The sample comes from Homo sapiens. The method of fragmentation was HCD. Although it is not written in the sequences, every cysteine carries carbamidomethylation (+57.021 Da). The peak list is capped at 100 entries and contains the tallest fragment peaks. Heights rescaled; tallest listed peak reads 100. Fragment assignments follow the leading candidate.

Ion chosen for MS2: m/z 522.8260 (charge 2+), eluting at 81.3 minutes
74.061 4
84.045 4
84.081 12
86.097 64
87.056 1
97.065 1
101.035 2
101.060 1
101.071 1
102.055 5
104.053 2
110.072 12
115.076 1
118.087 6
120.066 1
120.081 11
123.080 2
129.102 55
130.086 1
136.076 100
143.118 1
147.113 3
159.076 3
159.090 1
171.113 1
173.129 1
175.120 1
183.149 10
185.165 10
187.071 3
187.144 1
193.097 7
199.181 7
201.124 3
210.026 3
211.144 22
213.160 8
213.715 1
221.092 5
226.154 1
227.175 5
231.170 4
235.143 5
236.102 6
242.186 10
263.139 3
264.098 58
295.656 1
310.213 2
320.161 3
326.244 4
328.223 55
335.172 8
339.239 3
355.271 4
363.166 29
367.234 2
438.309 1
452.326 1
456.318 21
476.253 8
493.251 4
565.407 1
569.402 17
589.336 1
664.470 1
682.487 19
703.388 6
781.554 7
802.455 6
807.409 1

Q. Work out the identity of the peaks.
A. y1 (118.087); y2 (231.170); y3 (328.223); y4 (456.318); y5 (569.402); y6 (682.487); y7 (781.554); b1 (101.035); b2 (264.098); b3 (363.166); b4 (476.253); b5 (589.336); y2-H2O (213.160); y3-H2O (310.213); y4-H2O (438.309); a2 (236.102); a3 (335.172); int(PL-CO) (183.149); int(II-CO) (199.181); int(PL) (211.144); int(KP) (226.154); int(II) (227.175); int(YV-CO) (235.143); int(IK) (242.186); int(YV) (263.139); int(VII) (326.244); int(IKP) (339.239); int(IIK) (355.271); int(IIKP) (452.326); Imm-K-NH3 (84.081); Imm-L/I (86.097); Imm-Y (136.076)

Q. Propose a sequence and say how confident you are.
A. [Carbamyl]-GYVIIKPLV (high)

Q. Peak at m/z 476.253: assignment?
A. You are looking at b4 at m/z 476.253, which corresponds to the first 4 residues (GYVI), charge 1+.

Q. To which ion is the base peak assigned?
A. m/z 136.076 corresponds to Imm-Y, i.e. the immonium ion of tyrosine.